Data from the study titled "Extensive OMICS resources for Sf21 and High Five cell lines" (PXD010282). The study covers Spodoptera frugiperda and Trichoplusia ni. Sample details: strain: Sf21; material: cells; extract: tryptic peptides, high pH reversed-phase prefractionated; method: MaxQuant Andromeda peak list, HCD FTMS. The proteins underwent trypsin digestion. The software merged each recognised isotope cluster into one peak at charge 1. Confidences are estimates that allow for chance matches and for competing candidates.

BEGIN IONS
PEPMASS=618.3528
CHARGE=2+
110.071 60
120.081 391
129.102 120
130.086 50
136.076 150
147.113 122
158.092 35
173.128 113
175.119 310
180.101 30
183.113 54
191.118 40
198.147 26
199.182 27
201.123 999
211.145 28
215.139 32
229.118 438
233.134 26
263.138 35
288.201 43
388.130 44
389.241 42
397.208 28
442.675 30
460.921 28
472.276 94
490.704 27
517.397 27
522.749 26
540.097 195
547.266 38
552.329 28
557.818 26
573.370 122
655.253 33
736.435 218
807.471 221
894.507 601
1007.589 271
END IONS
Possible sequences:
1. DILSAYTALLR (99%)
Mods: none
Monoisotopic mass: 1234.6921 Da
Precursor error: -0.9 ppm
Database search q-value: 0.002
Fragment assignments:
m/z 201.123: a2
m/z 894.507: y8
m/z 229.118: b2
m/z 175.119: y1
m/z 1007.589: y9
m/z 807.471: y7
m/z 736.435: y6
m/z 136.076: imm. Y
m/z 573.370: y5
m/z 288.201: y2
m/z 158.092: y1-NH3
m/z 552.329: y10-NH3(2+)